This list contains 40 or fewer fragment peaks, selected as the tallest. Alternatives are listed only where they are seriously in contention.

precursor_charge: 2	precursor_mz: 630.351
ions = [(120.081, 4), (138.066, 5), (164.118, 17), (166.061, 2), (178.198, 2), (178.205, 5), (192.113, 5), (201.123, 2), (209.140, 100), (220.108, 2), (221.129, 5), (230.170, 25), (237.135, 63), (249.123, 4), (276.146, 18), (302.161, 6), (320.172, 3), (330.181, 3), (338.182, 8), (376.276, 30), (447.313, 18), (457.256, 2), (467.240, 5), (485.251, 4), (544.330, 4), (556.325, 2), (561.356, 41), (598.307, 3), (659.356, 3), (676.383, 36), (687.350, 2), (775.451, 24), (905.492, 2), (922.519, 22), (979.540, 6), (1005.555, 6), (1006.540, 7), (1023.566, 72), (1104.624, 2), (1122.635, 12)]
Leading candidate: HVTFVDNAK(+229.16) - 99%
Modified residues: a TMT 6/10/11-plex tag on K9
Elemental formula: C54[13C]4H91N14[15N]O16
Calculated monoisotopic mass: 1258.6873 Da
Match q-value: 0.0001
From protein: Ubiquitin-like modifier-activating enzyme ATG7 (Atg7, Q9D906)
Residues: 377-385
Observed mass: 1258.687 Da
Peak identities: 120.081 (immonium F); 201.123 (int VT); 209.140 (a(2)); 221.129 (int TF-CO); 230.170 (cleaved tag); 237.135 (b(2)); 249.123 (int TF); 320.172 (b(3)-H2O); 330.181 (y(4)-NH3++); 338.182 (b(3)); 376.276 (y(1)); 447.313 (y(2)); 457.256 (a(4)); 467.240 (b(4)-H2O); 485.251 (b(4)); 544.330 (y(3)-NH3); 561.356 (y(3)); 659.356 (y(4)-NH3); 676.383 (y(4)); 775.451 (y(5)); 905.492 (y(6)-NH3); 922.519 (y(6)); 1005.555 (y(7)-H2O); 1006.540 (y(7)-NH3); 1023.566 (y(7)); 1104.624 (y(8)-H2O); 1122.635 (y(8))

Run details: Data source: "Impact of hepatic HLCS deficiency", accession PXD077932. Taxon: Mus musculus. The sample: run type: fraction series; material: liver; genotype: Hlcs floxed; time: 24 h fasted; tmt mix: eGFP-injected control and iCre-injected Hlcs liver knockout; fraction: 19. Protease for the digest: trypsin. Mass spectrometer Orbitrap Fusion Lumos, fragmentation HCD.